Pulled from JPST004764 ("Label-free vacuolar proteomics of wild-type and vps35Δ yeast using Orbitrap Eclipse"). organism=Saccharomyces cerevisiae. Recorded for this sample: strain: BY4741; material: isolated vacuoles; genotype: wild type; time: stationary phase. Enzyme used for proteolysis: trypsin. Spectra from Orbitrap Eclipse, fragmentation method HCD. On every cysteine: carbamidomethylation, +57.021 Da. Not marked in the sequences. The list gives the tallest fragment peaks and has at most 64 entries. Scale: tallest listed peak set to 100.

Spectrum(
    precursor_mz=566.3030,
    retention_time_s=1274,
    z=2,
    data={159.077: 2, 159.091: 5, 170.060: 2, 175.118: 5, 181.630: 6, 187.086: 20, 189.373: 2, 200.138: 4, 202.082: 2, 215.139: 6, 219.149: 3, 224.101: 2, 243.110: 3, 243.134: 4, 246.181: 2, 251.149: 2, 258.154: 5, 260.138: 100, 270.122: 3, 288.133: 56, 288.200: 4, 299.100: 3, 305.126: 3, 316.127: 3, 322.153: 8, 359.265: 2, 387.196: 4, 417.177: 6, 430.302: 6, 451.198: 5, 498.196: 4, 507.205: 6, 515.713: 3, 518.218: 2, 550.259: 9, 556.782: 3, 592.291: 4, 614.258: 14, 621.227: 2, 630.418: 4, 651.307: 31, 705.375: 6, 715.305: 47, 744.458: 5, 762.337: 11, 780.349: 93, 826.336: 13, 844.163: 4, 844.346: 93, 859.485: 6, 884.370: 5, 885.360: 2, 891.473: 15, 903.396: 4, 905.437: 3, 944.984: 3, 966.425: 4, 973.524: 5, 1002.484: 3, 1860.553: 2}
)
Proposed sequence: ASNDNSIALVK (confidence 0.90)
Mods: none; Formula: C47H82N14O18; Theoretical neutral mass: 1130.5932 Da; Error: -1.5 ppm; Matched intensity: 5%; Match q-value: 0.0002; Species: Saccharomyces cerevisiae; Neutral mass: 1130.591 Da; Peptide ends: one end was not made by the enzyme
Peaks accounted for: 246.181 (y2+); 359.265 (y3+); 430.302 (y4+); 630.418 (y6+); 744.458 (y7+); 859.485 (y8+); 973.524 (y9+); 159.077 (b2+)